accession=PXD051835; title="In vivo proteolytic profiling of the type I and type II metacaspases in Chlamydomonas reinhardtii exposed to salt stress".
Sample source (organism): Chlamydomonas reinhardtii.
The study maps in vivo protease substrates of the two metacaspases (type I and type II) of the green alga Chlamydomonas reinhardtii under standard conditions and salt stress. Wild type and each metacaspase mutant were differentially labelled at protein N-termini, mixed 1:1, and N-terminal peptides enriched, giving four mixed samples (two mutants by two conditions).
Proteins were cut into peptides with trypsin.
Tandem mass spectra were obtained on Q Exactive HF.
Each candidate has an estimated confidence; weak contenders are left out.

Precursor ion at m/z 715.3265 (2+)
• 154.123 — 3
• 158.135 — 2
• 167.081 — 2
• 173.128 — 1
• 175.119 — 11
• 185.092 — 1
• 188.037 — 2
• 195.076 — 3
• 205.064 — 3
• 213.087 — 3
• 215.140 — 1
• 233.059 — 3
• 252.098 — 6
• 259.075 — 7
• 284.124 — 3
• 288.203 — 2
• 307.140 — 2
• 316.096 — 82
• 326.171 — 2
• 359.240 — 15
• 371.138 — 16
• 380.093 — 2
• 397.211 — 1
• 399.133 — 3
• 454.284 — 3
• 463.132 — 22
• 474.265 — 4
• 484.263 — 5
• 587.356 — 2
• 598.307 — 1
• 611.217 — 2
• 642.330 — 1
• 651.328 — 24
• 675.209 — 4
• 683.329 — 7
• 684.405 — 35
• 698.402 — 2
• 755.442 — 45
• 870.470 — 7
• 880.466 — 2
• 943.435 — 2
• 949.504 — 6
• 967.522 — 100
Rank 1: (-17.03)-QM(+15.99)GM(+15.99)PDAPLDALR
ID confidence: 99%
Formula: C59H96N16O21S2
Calculated mass: 1428.6377 Da
Mass error: +0.5 ppm
Bonds covered: 11 of 12
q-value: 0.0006
Source protein: STI1 domain-containing protein (CHLRE_02g092550v5, A0A2K3E1C5)
Precursor neutral mass: 1428.638 Da
Residues the ladder does not order: Q1-M2
Fragment assignments:
| m/z | ion |
|---|---|
| 175.119 | y(1) |
| 185.092 | internal PD-CO |
| 195.076 | b(2)-CH4SO |
| 205.064 | internal M(+15.99)G |
| 213.087 | internal PD |
| 252.098 | b(3)-CH4SO |
| 259.075 | b(2) |
| 284.124 | internal PDA |
| 288.203 | y(2) |
| 316.096 | b(3) |
| 326.171 | internal PLD |
| 359.240 | y(3) |
| 397.211 | internal DAPL |
| 399.133 | b(4)-CH4SO |
| 463.132 | b(4) |
| 474.265 | y(4) |
| 484.263 | y(9)^2 |
| 587.356 | y(5) |
| 611.217 | b(6)-CH4SO |
| 675.209 | b(6) |
| 683.329 | parent-CH4SO^2 |
| 684.405 | y(6) |
| 755.442 | y(7) |
| 870.470 | y(8) |
| 949.504 | y(9)-H2O |
| 967.522 | y(9) |